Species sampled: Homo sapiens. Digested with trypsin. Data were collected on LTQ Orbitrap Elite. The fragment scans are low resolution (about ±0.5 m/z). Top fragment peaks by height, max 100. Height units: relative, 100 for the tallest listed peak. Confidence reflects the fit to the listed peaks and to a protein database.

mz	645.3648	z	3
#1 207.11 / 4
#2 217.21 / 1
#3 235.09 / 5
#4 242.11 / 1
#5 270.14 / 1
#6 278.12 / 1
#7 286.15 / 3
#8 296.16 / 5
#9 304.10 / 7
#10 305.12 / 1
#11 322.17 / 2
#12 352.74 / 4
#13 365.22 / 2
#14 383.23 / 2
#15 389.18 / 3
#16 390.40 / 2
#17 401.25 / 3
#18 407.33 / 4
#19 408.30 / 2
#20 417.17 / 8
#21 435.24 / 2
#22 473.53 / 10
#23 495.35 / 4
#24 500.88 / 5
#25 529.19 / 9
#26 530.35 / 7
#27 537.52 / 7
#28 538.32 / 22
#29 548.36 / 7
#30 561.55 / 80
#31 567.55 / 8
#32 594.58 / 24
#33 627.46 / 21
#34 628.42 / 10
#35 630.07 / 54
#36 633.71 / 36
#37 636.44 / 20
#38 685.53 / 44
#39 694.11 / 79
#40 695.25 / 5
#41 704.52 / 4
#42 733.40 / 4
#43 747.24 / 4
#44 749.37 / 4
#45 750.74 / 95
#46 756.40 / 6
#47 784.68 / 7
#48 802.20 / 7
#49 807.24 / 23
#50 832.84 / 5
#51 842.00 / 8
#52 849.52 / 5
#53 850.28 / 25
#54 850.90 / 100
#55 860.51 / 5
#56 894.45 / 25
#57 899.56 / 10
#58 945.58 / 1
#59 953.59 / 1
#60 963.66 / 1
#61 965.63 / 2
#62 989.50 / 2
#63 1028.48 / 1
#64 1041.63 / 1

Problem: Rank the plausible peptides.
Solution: FSSLLQALEIQHTTALR(+6) (confidence 99%)

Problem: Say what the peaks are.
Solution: 704.52 (y6), 945.58 (y8), 473.53 (y8(2+)), 594.58 (y10(2+)), 630.07 (y11(2+)), 694.11 (y12(2+)), 750.74 (y13(2+)), 807.24 (y14(2+)), 850.90 (y15(2+)), 894.45 (y16(2+)), 235.09 (b2), 435.24 (b4), 548.36 (b5), 747.24 (b7), 860.51 (b8), 989.50 (b9), 304.10 (b3-18), 207.11 (a2), 529.19 (y9-18(2+) or y9-17(2+))

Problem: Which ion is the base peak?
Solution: m/z 850.90 is assigned as y15(2+), that is, the last 15 residues (SLLQALEIQHTTALR), charge 2+.